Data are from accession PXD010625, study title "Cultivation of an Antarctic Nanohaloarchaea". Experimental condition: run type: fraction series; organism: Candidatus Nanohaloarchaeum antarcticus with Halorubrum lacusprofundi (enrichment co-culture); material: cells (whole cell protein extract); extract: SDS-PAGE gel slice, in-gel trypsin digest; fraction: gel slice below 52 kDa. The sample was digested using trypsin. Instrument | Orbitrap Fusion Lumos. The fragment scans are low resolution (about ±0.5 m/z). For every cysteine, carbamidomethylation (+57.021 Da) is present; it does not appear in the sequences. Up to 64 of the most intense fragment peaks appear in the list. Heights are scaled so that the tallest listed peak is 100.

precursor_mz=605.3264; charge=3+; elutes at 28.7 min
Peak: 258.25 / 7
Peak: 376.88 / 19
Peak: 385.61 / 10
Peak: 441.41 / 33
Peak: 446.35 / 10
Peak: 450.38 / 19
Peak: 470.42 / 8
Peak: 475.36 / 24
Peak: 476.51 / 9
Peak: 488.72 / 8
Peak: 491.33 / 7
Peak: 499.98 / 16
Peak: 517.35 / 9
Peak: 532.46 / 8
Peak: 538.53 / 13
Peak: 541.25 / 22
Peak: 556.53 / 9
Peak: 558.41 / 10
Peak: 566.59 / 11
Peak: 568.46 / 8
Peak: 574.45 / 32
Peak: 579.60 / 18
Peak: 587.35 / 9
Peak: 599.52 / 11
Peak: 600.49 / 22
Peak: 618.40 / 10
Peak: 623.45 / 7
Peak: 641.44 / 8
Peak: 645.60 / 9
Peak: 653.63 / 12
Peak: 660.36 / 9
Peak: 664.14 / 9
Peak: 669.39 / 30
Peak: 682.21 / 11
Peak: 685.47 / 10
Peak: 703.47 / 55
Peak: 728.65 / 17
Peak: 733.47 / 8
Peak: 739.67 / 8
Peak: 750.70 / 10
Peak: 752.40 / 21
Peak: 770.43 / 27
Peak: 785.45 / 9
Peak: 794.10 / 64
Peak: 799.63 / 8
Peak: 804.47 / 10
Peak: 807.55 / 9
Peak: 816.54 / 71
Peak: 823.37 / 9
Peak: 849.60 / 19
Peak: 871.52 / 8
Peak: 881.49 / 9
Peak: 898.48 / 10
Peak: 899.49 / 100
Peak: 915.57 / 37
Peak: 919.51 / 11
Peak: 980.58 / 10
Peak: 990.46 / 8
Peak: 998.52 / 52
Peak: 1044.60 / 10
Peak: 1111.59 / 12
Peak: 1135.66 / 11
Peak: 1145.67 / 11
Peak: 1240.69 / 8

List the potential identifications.
RPESAQTEVLEVTVQK
Assignment confidence: 99%
Also possible: none found

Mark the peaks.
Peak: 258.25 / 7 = y2-NH3
Peak: 376.88 / 19 = ?
Peak: 385.61 / 10 = ?
Peak: 441.41 / 33 = b8-H2O(2+)
Peak: 446.35 / 10 = ?
Peak: 450.38 / 19 = b8(2+)
Peak: 470.42 / 8 = b4
Peak: 475.36 / 24 = y4
Peak: 476.51 / 9 = y4 13C
Peak: 488.72 / 8 = ?
Peak: 491.33 / 7 = ?
Peak: 499.98 / 16 = b9(2+)
Peak: 517.35 / 9 = ?
Peak: 532.46 / 8 = ?
Peak: 538.53 / 13 = ?
Peak: 541.25 / 22 = b5
Peak: 556.53 / 9 = b10(2+)
Peak: 558.41 / 10 = ?
Peak: 566.59 / 11 = ?
Peak: 568.46 / 8 = ?
Peak: 574.45 / 32 = y5
Peak: 579.60 / 18 = ?
Peak: 587.35 / 9 = ?
Peak: 599.52 / 11 = precursor-H2O(3+)
Peak: 600.49 / 22 = ?
Peak: 618.40 / 10 = ?
Peak: 623.45 / 7 = ?
Peak: 641.44 / 8 = a6
Peak: 645.60 / 9 = ?
Peak: 653.63 / 12 = ?
Peak: 660.36 / 9 = ?
Peak: 664.14 / 9 = ?
Peak: 669.39 / 30 = b6
Peak: 682.21 / 11 = ?
Peak: 685.47 / 10 = y6-H2O
Peak: 703.47 / 55 = y6
Peak: 728.65 / 17 = ?
Peak: 733.47 / 8 = ?
Peak: 739.67 / 8 = ?
Peak: 750.70 / 10 = ?
Peak: 752.40 / 21 = b7-H2O
Peak: 770.43 / 27 = b7 or b14(2+)
Peak: 785.45 / 9 = ?
Peak: 794.10 / 64 = ?
Peak: 799.63 / 8 = ?
Peak: 804.47 / 10 = ?
Peak: 807.55 / 9 = ?
Peak: 816.54 / 71 = y7
Peak: 823.37 / 9 = ?
Peak: 849.60 / 19 = ?
Peak: 871.52 / 8 = ?
Peak: 881.49 / 9 = b8-H2O
Peak: 898.48 / 10 = ?
Peak: 899.49 / 100 = b8
Peak: 915.57 / 37 = y8
Peak: 919.51 / 11 = ?
Peak: 980.58 / 10 = b9-H2O
Peak: 990.46 / 8 = ?
Peak: 998.52 / 52 = b9
Peak: 1044.60 / 10 = y9
Peak: 1111.59 / 12 = b10
Peak: 1135.66 / 11 = ?
Peak: 1145.67 / 11 = y10
Peak: 1240.69 / 8 = b11

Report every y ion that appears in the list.
y4, y5, y6, y7, y8, y9 and y10.